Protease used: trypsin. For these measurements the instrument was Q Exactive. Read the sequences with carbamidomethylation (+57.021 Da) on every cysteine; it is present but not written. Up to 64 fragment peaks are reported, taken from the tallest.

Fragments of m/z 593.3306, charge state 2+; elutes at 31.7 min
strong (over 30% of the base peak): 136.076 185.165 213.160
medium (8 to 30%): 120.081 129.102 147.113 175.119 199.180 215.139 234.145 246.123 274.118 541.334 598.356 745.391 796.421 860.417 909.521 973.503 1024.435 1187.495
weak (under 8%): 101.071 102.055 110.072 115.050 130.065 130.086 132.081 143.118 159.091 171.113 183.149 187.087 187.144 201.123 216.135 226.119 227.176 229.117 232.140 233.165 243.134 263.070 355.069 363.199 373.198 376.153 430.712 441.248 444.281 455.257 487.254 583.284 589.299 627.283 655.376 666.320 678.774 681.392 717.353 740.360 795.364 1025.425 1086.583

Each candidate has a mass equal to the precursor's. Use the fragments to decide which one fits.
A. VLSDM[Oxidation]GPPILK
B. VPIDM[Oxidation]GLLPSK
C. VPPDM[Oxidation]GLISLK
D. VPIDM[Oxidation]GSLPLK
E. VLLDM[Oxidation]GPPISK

(E)
The matched b and y ions number 5 for A, 4 for B, 2 for C, 2 for D and 13 for E.

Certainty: 99%
Peaks accounted for:
| m/z | ion |
|---|---|
| 129.102 | y1-H2O |
| 130.086 | y1-NH3 |
| 147.113 | y1 |
| 185.165 | a2 |
| 199.180 | internal LL-CO |
| 201.123 | internal IS |
| 213.160 | b2 |
| 216.135 | y2-H2O |
| 227.176 | internal LL |
| 229.117 | internal LD |
| 234.145 | y2 |
| 263.070 | internal DM[Oxidation] |
| 373.198 | y7^2 |
| 376.153 | internal LDM[Oxidation] |
| 430.712 | y8^2 |
| 444.281 | y4 |
| 455.257 | y9-CH4SO^2 |
| 487.254 | y9^2 |
| 541.334 | y5 |
| 598.356 | y6 |
| 681.392 | y7-CH4SO |
| 745.391 | y7 |
| 796.421 | y8-CH4SO |
| 860.417 | y8 |
| 973.503 | y9 |
| 1086.583 | y10 |